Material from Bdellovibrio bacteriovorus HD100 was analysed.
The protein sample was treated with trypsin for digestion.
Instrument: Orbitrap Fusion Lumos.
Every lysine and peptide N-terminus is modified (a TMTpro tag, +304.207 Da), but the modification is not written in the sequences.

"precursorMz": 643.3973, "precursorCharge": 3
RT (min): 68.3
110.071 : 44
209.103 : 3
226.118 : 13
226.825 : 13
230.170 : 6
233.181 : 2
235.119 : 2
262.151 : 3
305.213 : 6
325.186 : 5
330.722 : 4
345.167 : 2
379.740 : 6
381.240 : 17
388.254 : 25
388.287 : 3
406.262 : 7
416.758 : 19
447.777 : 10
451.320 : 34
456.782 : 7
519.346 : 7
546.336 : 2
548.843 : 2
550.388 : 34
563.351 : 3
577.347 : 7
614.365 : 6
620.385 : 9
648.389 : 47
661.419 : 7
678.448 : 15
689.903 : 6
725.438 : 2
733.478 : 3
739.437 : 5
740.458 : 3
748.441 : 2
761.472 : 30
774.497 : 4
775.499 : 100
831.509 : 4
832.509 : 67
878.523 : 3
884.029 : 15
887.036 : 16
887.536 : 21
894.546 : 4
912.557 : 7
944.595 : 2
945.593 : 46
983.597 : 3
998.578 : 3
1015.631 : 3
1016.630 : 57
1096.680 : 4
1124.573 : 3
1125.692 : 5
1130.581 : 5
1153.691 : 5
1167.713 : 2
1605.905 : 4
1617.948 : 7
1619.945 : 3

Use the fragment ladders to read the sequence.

The precursor sits at m/z 643.3973 with charge 3+, so the neutral mass is 1927.170 Da.

From the C-terminus, the y series, with water plus one proton (19.018) as its origin:
y1 451.320: +432.302 = K(+304.21)
y2 550.388: +99.068 = V
y3 678.448: +128.060 = Q
y4 775.499: +97.051 = P
y5 912.557: +137.058 = H
y6 983.597: +71.040 = A
y7 1096.680: +113.083 = L/I
y8 1167.713: +71.033 = A
From the final y ion to the whole peptide (MH+): 760.46 = residues not identified by this step

b ladder as read from the N-terminus, with a proton (1.007) as the base:
b1 406.262: +405.255 = T with the terminal +304.21
b2 519.346: +113.084 = L/I
b3 648.389: +129.043 = E
b4 761.472: +113.083 = L/I
b5 832.509: +71.037 = A
b6 945.593: +113.084 = L/I
b7 1016.630: +71.037 = A
b8 1153.691: +137.061 = H

The peptide that matches is TIEIALAHPQVK, with a calculated mass of 1927.175 Da. Telling L from I takes more than these masses.

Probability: 99%
Fragment ions: 110.071 Imm-H | 209.103 int(AH) | 226.118 int(PQ) | 235.119 int(HP) | 305.213 intact tag | 325.186 int(PQV) | 379.740 y4-NH3++ | 388.254 y4++ | 406.262 b1 | 451.320 y1 | 456.782 y5++ | 519.346 b2 | 548.843 y7++ | 550.388 y2 | 577.347 b8++ | 648.389 b3 | 661.419 y3-NH3 | 678.448 y3 | 689.903 b10++ | 733.478 a4 | 739.437 b11++ | 761.472 b4 | 775.499 y4 | 832.509 b5 | 912.557 y5 | 945.593 b6 | 983.597 y6 | 1016.630 b7 | 1096.680 y7 | 1125.692 a8 | 1153.691 b8 | 1167.713 y8